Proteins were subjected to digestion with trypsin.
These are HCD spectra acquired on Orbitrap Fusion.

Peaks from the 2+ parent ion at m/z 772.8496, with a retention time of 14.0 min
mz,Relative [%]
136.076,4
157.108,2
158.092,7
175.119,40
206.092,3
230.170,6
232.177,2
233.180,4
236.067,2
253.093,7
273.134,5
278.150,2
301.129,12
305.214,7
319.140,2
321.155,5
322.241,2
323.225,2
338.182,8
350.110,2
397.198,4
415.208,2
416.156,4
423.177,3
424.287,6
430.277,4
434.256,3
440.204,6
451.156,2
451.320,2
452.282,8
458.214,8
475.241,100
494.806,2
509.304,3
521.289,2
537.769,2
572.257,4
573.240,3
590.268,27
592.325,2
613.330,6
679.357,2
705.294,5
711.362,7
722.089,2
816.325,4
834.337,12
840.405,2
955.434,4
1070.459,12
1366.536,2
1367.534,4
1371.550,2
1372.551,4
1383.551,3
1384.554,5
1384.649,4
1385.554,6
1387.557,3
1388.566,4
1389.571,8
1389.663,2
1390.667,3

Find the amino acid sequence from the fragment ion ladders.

Converting the precursor at m/z 772.8496 (2+) to neutral mass gives 1543.685 Da.

y series (read from the C-terminus; start 19.018, water plus a proton):
y1 175.119: +156.101 = R
y2 338.182: +163.063 = Y
y3 475.241: +137.059 = H
y4 590.268: +115.027 = D
y5 705.294: +115.026 = D
y6 834.337: +129.043 = E
Last y ion to MH+: 710.35 = a stretch that the mass alone does not identify

b ladder, starting at 1.007 for a proton, read from the N-terminus:
b1 452.282: +451.275 = F with the terminal +304.21
b2 509.304: +57.022 = G
b4 711.362: +202.058 = a mass that would fit A + M, or D + S
b5 840.405: +129.043 = E
b6 955.434: +115.029 = D
b7 1070.459: +115.025 = D
Remaining mass between the last b ion and MH+ - H2O: 456.22 = a stretch that the mass alone does not identify

What the steps support is (tmtpro)-FG{202.058}EDDHYR; they leave the rest open.

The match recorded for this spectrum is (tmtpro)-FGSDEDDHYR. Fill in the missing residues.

SD accounts for the 202.058 gap (calc. 202.059).
Peptide mass: 1543.686 Da (calculated).

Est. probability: 99%
Identified fragments:
- y3, 475.241
- y1, 175.119
- y4, 590.268
- b7, 1070.459
- y6, 834.337
- int. HY, 301.129
- b1, 452.282
- y2, 338.182
- y3-NH3, 458.214
- b4, 711.362
- cleaved tag, 305.214
- int. DH, 253.093
- y1-NH3, 158.092
- a1, 424.287
- y2-NH3, 321.155
- int. HY-CO, 273.134
- y5, 705.294
- y4-H2O, 572.257
- Y immonium, 136.076
- b6, 955.434
- int. DHY, 416.156
- y6-H2O, 816.325
- y4-NH3, 573.240
- b2, 509.304
- y1-H2O, 157.108
- b5, 840.405